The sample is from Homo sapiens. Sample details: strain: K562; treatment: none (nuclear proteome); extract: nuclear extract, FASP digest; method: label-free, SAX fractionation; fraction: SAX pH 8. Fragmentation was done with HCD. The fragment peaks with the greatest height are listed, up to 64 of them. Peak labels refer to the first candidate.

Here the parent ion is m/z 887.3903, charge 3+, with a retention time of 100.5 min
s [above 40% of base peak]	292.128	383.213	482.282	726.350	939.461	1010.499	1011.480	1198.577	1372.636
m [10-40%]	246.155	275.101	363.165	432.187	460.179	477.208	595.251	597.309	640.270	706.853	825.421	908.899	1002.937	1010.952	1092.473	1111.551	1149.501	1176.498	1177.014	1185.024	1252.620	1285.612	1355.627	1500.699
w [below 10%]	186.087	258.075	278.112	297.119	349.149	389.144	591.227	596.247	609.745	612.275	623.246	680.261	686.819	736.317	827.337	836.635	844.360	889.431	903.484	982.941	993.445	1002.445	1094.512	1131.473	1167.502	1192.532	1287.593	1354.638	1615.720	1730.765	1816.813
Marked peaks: 246.155 [y2 +AR] | 383.213 [y3 +H] | 482.282 [y4 +V] | 597.309 [y5 +D] | 726.350 [y6 +E] | 825.421 [y7 +V] | 939.461 [y8 +N] | 1010.499 [y9 +A] | 1111.551 [y10 +T] | 1198.577 [y11 +S] | 1285.612 [y12 +S] | 1372.636 [y13 +S] | 686.819 [y13^2+] | 1500.699 [y15 +GA] | 1615.720 [y16 +D] | 1816.813 [y18 +SN] | 908.899 [y18^2+] | 1010.952 [y20^2+ +GF] | 1092.473 [y21^2+ +Y] | 1149.501 [y22^2+ +N] | 1185.024 [y23^2+ +A] | 292.128 [b2 +YQ] | 363.165 [b3 +A] | 477.208 [b4 +N] | 640.270 [b5 +Y] | 844.360 [b7 +GF] | 1094.512 [y10-NH3] | 1354.638 [y13-H2O] | 1176.498 [y23-NH3^2+] | 275.101 [b2-NH3] | 460.179 [b4-NH3] | 623.246 [b5-NH3] | 680.261 [b6-NH3] | 827.337 [b7-NH3] | 612.275 [a5] | 186.087 [internal-AN] | 278.112 [internal-NY] | 349.149 [internal-ANY]
Candidates, best first:
- YQANYGFSNDGASSSTANVEDVHAR (very strong, 99%)
Modified residues: none
Chemical formula: C111H162N34O43
Monoisotopic mass: 2659.1535 Da
Precursor error: -1.7 ppm
Intensity explained: 78%
Bond coverage: 19 of 24
Protein match: 17S U2 SnRNP complex component HTATSF1 (HTATSF1, O43719)
Location: 71-95
Residues whose order the peaks leave open: Y1-Q2, G6-F7, S8-N9, G11-A12, A24-R25